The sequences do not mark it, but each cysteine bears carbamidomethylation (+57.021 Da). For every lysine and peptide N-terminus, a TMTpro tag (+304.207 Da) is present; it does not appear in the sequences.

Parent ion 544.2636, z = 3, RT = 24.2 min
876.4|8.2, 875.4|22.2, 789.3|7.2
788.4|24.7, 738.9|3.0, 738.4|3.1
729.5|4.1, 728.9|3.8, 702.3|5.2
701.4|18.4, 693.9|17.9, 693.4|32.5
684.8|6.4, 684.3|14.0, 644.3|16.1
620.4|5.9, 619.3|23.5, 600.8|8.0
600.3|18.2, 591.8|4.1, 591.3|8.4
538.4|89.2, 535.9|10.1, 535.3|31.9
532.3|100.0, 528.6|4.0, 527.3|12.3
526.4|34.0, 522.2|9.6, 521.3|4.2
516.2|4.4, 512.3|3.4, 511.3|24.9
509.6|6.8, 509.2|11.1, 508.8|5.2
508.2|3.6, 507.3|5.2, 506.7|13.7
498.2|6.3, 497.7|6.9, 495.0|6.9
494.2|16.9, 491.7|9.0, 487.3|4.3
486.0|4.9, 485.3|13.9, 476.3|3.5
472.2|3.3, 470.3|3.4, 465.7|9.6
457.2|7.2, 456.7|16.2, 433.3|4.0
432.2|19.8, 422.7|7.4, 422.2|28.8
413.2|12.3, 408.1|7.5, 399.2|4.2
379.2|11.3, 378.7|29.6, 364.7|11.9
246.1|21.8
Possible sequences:
#1 QADHSSGPDGEAR: firm
Mods: only the fixed ones; Chemical formula: C59[13C]7H104N20[15N]2O26; Monoisotopic mass: 1629.7668 Da; Precursor mass error: +1.4 ppm; Share of listed intensity explained: 50%; Bonds covered: 8 of 12; From protein: Glycerol operon regulatory protein (KY5_1138, A0A291Q3T5); Protein's organism: Streptomyces formicae; Precursor neutral mass: 1629.769 Da
Peaks accounted for: 246.1 = y2 +AR; 432.2 = y4 +GE; 644.3 = y6 +PD; 701.4 = y7 +G; 788.4 = y8 +S; 875.4 = y9 +S; 506.7 = y10++ +H; 619.3 = b3 +QAD; 378.7 = b4++ +H; 422.2 = b5++ +S; 465.7 = b6++ +S; 494.2 = b7++ +G; 693.4 = b11++; 728.9 = b12++ +A; 487.3 = b2-NH3; 738.4 = b4-H2O; 456.7 = b6-H2O++; 485.3 = b7-H2O++; 476.3 = a2; 684.3 = y7-NH3 or b11-H2O++; 538.4 = p-H2O+++; 620.4 = b3 iso1; 702.3 = y7 iso1; 789.3 = y8 iso1; 876.4 = y9 iso1

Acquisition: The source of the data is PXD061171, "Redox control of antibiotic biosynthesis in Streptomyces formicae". Sample origin: Streptomyces formicae. The sample: material: whole-cell biomass; medium: SFM agar; time: 5 days growth. The proteins were cleaved with trypsin. The instrument in this experiment was Orbitrap Eclipse; ions were fragmented by CID. MS2 resolution: low (0.5 m/z tolerance).